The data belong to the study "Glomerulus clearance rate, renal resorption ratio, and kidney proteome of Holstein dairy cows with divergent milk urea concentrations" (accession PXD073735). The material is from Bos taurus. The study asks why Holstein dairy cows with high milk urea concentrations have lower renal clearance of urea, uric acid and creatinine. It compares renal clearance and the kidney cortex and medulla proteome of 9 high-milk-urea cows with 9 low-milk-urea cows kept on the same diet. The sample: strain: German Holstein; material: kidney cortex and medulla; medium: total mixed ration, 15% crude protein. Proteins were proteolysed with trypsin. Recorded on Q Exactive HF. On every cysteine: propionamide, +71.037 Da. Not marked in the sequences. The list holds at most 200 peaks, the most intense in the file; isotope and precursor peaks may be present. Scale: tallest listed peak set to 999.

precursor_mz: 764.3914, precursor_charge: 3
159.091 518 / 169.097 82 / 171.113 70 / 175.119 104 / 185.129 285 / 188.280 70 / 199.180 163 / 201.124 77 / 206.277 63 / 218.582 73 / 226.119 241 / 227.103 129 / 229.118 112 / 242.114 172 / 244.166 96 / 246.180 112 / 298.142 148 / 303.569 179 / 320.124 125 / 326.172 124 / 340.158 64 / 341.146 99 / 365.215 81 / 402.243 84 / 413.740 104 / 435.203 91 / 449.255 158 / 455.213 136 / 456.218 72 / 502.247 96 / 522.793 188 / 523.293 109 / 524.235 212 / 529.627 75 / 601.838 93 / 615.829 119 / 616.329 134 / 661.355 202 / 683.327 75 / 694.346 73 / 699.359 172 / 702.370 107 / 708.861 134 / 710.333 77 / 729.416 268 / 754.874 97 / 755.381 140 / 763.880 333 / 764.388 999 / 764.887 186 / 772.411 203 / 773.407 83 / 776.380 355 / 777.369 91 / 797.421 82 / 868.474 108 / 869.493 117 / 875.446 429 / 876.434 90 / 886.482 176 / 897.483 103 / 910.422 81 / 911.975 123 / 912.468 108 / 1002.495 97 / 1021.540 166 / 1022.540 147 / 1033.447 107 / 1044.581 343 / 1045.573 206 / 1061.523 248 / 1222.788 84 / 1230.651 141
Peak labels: y2 +VK = 246.180; y7 = 661.355; y8 +D = 776.380; y9 +V = 875.446; y10 +W = 1061.523; b6 = 616.329; b7 +I = 729.416; b7++ = 365.215; b8++ +P = 413.740; b9++ +A = 449.255; b10 +F = 1044.581; b10++ = 522.793; b11 +W = 1230.651; b11++ = 615.829; b12++ +W = 708.861; b5-NH3 = 502.247; imm. W = 159.091; b10++ isotope = 523.293
First choice: AGHRPPIPAFWWVDGTGAEVK
Confidence: very likely, 90%
Modified residues: none
Molecular formula: C108H155N29O27
Precursor error: -5.4 ppm
Bonds covered: 10 of 20
Source protein: medium-chain acyl-CoA ligase (ACSM5, E1BHV3)
Residues: 69-89
Organism: Bos taurus
Precursor neutral mass: 2290.152 Da
Order not shown by the fragments: A1-P6, G15-E19, V20-K21